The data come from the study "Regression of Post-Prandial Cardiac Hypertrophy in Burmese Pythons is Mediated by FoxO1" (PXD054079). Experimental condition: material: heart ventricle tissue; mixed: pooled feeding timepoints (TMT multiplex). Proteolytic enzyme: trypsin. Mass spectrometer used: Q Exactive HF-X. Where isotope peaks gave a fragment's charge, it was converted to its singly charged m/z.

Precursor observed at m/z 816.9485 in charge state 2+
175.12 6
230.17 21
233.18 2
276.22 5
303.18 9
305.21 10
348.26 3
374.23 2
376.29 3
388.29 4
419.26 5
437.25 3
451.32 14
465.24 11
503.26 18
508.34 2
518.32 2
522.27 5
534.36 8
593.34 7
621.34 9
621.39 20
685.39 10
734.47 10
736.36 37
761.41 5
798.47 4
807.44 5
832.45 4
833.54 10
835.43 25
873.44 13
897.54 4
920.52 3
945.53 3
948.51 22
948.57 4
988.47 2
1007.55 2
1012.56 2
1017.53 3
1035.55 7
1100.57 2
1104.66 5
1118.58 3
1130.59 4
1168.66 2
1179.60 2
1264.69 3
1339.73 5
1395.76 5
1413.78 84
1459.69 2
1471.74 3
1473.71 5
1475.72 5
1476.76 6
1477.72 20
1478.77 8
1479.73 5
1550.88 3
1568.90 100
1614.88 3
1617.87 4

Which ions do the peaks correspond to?
736.36 = b4; 835.43 = b5; 948.51 = b6; 621.39 = y3-CH4SO; 451.32 = y1; 465.24 = b1; 734.47 = y4-CH4SO; 833.54 = y5-CH4SO; 305.21 = tag ion; 685.39 = y3; 621.34 = b3; 534.36 = y2-CH4SO; 1035.55 = b7; 593.34 = a3; 522.27 = b2; 1104.66 = y8-CH4SO; 807.44 = a5; 948.57 = y6-CH4SO; 798.47 = y4; 897.54 = y5; 920.52 = a6; 1017.53 = b7-H2O; 437.25 = a1; 1118.58 = b8-CH4SO; 1007.55 = a7; 1168.66 = y8; 1012.56 = y6

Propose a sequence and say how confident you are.
#1 (tmtpro)-C(cam)GVDVISM(ox)K(tmtpro) (secure, 99%)

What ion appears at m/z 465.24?
m/z: 465.24 | Ion: b1 | Description: the first residue (C), charge 1+

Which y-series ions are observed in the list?
y1, y3, y4, y5, y6 and y8.